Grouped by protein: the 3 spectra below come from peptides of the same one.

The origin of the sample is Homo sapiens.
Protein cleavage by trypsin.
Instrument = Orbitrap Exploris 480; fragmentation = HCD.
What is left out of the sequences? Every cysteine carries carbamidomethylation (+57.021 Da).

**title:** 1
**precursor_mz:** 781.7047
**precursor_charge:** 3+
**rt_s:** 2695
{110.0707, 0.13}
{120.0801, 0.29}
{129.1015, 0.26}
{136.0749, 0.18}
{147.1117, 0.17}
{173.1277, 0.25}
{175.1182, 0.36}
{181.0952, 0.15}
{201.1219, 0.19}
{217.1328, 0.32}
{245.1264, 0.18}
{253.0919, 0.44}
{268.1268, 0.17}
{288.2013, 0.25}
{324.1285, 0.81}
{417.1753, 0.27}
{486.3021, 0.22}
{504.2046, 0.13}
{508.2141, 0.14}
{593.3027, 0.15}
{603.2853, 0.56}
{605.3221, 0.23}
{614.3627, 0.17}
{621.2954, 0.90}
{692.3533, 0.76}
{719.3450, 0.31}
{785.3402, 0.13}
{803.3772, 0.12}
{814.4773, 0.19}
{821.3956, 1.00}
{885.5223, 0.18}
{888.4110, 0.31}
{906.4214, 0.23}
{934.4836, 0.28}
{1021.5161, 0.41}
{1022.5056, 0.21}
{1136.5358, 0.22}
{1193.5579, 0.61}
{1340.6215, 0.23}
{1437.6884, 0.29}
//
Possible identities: {"DHAPSIPTSPFGDSLESSTELR": "very strong, 99%"}
Peak annotations:
- y7+, 821.40
- b6+, 621.30
- b3+, 324.13
- y6+, 692.35
- y11+, 1193.56
- b6-H2O+, 603.29
- b2+, 253.09
- y9+, 1021.52
- y1+, 175.12
- internal PF-CO, 217.13
- y13++, 719.35
- b9-H2O+, 888.41
- imm(F), 120.08
- y13+, 1437.69
- y8+, 934.48
- internal PFGD, 417.18
- internal SI-CO, 173.13
- y2+, 288.20
- b9+, 906.42
- y5+, 605.32
- y12+, 1340.62
- y10+, 1136.54
- internal SI, 201.12
- internal PF, 245.13
- a6+, 593.30
- b5+, 508.21
- imm(H), 110.07
- internal PFGDS, 504.20

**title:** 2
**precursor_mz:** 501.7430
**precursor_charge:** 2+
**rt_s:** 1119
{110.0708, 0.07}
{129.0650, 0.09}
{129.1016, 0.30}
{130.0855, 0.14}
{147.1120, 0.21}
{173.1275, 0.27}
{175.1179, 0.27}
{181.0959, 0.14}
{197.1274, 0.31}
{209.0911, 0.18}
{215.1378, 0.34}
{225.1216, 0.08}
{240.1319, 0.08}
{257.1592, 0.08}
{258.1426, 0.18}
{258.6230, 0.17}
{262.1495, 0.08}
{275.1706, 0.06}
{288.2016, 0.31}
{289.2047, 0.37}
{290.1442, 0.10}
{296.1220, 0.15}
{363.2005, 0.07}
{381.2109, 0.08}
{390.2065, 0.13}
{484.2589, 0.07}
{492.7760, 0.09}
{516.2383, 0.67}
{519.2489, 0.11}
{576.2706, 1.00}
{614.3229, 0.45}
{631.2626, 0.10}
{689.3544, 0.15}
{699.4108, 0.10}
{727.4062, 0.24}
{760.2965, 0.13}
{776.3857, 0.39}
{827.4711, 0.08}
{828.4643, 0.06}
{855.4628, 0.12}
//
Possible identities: {"EPSLGEQSR": "very strong, 99%"}
Peak annotations:
- y5+, 576.27
- y7+, 776.39
- y1+, 175.12
- internal SLG, 258.14
- b2-H2O+, 209.09
- y6+, 689.35
- b3-H2O+, 296.12
- y3+, 390.21
- y4+, 519.25
- internal SLG-H2O, 240.13
- y2+, 262.15

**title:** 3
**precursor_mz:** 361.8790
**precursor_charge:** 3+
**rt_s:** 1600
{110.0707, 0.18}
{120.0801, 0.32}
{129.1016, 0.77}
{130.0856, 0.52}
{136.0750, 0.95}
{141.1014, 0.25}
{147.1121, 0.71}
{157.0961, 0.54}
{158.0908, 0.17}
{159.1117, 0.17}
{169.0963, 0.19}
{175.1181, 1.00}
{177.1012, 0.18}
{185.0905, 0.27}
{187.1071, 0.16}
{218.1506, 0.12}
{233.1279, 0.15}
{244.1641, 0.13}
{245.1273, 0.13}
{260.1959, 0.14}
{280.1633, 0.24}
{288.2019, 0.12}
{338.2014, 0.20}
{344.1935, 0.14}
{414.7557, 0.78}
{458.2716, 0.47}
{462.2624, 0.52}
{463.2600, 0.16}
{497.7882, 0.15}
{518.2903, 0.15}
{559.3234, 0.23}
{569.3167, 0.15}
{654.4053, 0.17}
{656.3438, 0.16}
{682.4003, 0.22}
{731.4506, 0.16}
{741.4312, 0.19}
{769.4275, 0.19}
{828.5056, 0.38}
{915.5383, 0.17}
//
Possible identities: {"APSPARPFLK": "very strong, 99%"}
Peak annotations:
- y7++, 414.76
- y1-H2O+, 129.10
- y1+, 147.11
- y1-NH3+, 130.09
- y8++, 458.27
- y7+, 828.51
- imm(F), 120.08
- a2+, 141.10
- internal PARPFL, 682.40
- y9+++, 338.20
- b2+, 169.10
- y8+, 915.54
- y6+, 731.45
- y9-H2O++, 497.79
- internal PARPF, 569.32
- y2+, 260.20

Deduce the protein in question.
Microtubule cross-linking factor 1 (MTCL1, Q9Y4B5).